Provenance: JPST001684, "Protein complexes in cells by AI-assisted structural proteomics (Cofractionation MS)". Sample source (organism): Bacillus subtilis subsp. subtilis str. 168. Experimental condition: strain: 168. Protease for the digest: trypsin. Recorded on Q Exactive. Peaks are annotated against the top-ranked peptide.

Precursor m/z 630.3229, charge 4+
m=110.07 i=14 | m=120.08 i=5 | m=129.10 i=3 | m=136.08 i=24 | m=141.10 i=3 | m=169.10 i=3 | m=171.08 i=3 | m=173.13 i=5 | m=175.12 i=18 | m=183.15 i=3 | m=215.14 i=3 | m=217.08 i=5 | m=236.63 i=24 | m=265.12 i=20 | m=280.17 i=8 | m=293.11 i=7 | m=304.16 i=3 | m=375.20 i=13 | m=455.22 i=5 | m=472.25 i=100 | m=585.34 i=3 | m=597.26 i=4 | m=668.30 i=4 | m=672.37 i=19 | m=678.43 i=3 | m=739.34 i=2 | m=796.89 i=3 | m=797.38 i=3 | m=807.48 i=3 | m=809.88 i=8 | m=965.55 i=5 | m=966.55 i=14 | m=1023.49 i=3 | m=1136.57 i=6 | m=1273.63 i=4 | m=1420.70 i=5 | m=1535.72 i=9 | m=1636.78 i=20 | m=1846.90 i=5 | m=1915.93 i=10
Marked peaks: 175.12 = y1+, 304.16 = y2+, 375.20 = y3+, 472.25 = y4+, 236.63 = y4++, 585.34 = y5+, 672.37 = y6+, 217.08 = b2+, 597.26 = b6+, 668.30 = b7+, 739.34 = b8+, 1023.49 = b11+, 1136.57 = b12+, 1273.63 = b13+, 1420.70 = b14+, 1535.72 = b15+, 1636.78 = b16+, 1846.90 = b18+, 455.22 = y4-NH3+, 965.55 = y9-H2O+, 809.88 = b16-H2O++, 1915.93 = b19-H2O+, 141.10 = int. PA-CO, 169.10 = int. PA, 110.07 = Imm-H, 120.08 = Imm-F
Top candidate: TDSGVHAAGQVIHFDTPLSIPAER (confident)
Chemical formula: C110H172N32O36
Theoretical neutral mass: 2517.2612 Da
Mass error: +0.5 ppm
Observed mass: 2517.262 Da